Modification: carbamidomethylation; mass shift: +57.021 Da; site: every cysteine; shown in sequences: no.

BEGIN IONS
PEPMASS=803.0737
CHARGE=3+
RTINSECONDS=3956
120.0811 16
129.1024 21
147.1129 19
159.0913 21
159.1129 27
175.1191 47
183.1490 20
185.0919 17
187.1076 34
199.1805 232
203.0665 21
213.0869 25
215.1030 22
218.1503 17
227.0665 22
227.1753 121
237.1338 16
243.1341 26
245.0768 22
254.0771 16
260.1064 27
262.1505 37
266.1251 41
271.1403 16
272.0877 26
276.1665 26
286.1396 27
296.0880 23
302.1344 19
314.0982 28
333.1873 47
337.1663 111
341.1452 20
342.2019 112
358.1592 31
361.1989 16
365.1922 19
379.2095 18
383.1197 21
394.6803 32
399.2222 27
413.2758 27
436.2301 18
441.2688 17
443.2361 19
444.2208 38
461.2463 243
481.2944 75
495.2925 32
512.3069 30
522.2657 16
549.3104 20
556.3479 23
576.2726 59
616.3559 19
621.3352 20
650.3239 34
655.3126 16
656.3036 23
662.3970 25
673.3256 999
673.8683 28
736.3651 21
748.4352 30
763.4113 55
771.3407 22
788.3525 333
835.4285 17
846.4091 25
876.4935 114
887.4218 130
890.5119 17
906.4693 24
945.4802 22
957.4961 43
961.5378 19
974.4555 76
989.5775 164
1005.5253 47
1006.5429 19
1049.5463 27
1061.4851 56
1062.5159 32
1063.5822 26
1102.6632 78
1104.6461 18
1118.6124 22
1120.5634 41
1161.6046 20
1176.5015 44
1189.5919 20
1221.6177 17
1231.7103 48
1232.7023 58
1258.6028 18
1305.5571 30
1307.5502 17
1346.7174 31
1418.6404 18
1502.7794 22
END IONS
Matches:
#1 ILDVAVHQLLEDSSVDPDQASR [99%]
Molecular formula: C102H167N29O38
Calculated mass: 2406.2027 Da
Mass error: -1.4 ppm
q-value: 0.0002
Species: Mycobacterium tuberculosis
Measured neutral mass: 2406.199 Da
Residues whose order the peaks leave open: V6-H7
Peaks accounted for:
internal SV-CO 159.11
y1 175.12
internal DP-CO 185.09
internal SV 187.11
a2 199.18
internal DS 203.07
internal DP 213.09
internal DV 215.10
internal ED-H2O 227.07
b2 227.18
internal VH 237.13
internal LE 243.13
internal ED 245.08
y2 262.15
internal HQ 266.13
internal DVA 286.14
internal SVD 302.13
y3 333.19
y6++ 337.17
internal PDQ 341.15
b3 342.20
internal LED 358.16
internal VHQ 365.19
internal HQL 379.21
y7++ 394.68
internal LDVA 399.22
a4 413.28
internal AVHQ 436.23
b4 441.27
y4-H2O 443.24
y4 461.25
b9++ 495.29
b5 512.31
y5 576.27
b11++ 616.36
y6-H2O 655.31
y6-NH3 656.30
y6 673.33
b12++ 673.87
b7 748.44
y7 788.35
b8 876.49
y8 887.42
y9 974.46
b9 989.58
y10 1061.49
b10 1102.66
y11 1176.50
b11 1231.71
b11 M+1 1232.70
y12 1305.56
y13 1418.64
b14-H2O 1502.78

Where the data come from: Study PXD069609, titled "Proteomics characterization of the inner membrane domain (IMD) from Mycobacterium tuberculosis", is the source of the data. Sample source (organism): Mycobacterium tuberculosis TBR27. Sample conditions: material: inner membrane domain fraction; medium: Middlebrook 7H9 with OADC. Proteins were proteolysed with trypsin. Spectra from Q Exactive.